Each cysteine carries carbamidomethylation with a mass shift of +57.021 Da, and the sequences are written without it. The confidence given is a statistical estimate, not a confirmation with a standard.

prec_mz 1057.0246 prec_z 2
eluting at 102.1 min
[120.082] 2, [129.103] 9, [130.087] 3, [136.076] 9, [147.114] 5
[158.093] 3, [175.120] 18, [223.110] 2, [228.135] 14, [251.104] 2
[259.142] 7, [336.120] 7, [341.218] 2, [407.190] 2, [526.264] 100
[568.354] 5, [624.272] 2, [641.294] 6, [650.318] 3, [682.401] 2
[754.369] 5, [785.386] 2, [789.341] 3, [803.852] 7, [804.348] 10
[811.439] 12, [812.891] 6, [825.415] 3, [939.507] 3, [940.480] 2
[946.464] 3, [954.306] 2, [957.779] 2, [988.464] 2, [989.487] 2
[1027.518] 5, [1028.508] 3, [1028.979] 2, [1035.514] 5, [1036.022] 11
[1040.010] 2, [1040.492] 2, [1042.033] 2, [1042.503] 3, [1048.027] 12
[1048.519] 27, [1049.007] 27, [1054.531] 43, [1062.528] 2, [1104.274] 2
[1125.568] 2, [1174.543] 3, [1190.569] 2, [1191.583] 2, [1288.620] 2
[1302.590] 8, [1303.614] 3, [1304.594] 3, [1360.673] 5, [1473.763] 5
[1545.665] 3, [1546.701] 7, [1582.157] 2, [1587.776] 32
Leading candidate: LNIARNEQDAYAIN[Deamidated]SYTR - 0.99
Formula: C90H141N27O32
Theoretical neutral mass: 2112.0236 Da
Error: +5.2 ppm
Taxon: Homo sapiens
Neutral mass: 2112.035 Da
Order not shown by the fragments: L1-N2, A4-R5, S15-T17
Fragment matches:
175.120  y1
526.264  y4
641.294  y5
754.369  y6
825.415  y7
988.464  y8
1174.543  y10
1302.590  y11
1545.665  y13
228.135  b2
341.218  b3
568.354  b5
682.401  b6
811.439  b7
939.507  b8
1054.531  b9
1125.568  b10
1288.620  b11
1587.776  b14
158.093  y1-NH3
259.142  y2-NH3
624.272  y5-NH3
1042.503  y9-NH3
785.386  b14-H2O++
1048.027  parent-H2O++
1048.519  parent-NH3++
223.110  internal SY-CO
251.104  internal SY
136.076  imm(Y)

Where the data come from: The material is from Homo sapiens. Conditions of this sample: method: Q Exactive, LC-MS/MS. Enzyme used for proteolysis: trypsin. Fragmented using HCD.